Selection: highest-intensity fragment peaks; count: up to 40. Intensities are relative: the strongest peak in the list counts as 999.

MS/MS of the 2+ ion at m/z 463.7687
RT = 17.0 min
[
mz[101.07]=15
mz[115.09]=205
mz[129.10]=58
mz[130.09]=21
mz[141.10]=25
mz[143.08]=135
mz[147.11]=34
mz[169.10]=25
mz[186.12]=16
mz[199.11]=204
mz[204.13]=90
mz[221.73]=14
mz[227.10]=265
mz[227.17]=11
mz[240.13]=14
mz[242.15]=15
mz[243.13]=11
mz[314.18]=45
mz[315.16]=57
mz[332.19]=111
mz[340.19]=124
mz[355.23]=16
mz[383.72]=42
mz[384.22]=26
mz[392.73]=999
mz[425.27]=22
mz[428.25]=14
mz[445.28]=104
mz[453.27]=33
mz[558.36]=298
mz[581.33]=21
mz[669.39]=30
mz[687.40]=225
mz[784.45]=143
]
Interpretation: AAPELIQGK [99%]
Elemental formula: C41H71N11O13
Theoretical neutral mass: 925.5233 Da
Precursor mass error: -0.5 ppm
Matched intensity: 99%
Backbone bonds with an ion: 8 of 8
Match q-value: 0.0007
Protein match: Maternal embryonic leucine zipper kinase (MELK, Q14680)
Measured neutral mass: 925.523 Da
Residues whose order the peaks leave open: none
Identified fragments: 147.11 (y1) | 204.13 (y2) | 332.19 (y3) | 445.28 (y4) | 558.36 (y5) | 687.40 (y6) | 784.45 (y7) | 392.73 (y7(2+)) | 428.25 (y8(2+)) | 143.08 (b2) | 240.13 (b3) | 129.10 (y1-H2O) | 130.09 (y1-NH3) | 186.12 (y2-H2O) | 314.18 (y3-H2O) | 315.16 (y3-NH3) | 669.39 (y6-H2O) | 383.72 (y7-H2O(2+)) | 384.22 (y7-NH3(2+)) | 115.09 (a2) | 141.10 (int(AP-CO)) | 169.10 (int(AP)) | 199.11 (int(PE-CO)) | 227.10 (int(PE)) | 227.17 (int(LI)) | 242.15 (int(IQ)) | 243.13 (int(EL)) | 340.19 (int(PEL)) | 355.23 (int(LIQ)) | 453.27 (int(PELI)) | 581.33 (int(PELIQ)) | 101.07 (imm. Q)

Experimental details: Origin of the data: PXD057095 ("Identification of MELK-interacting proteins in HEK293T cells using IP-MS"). Sampled organism(s): Homo sapiens. Conditions of this sample: strain: HEK293T; material: cell lysate; extract: anti-FLAG immunoprecipitate, 3×FLAG peptide eluate; time: 48 h after transfection. The proteins underwent trypsin digestion. The instrument in this experiment was Q Exactive HF; ions were fragmented by HCD.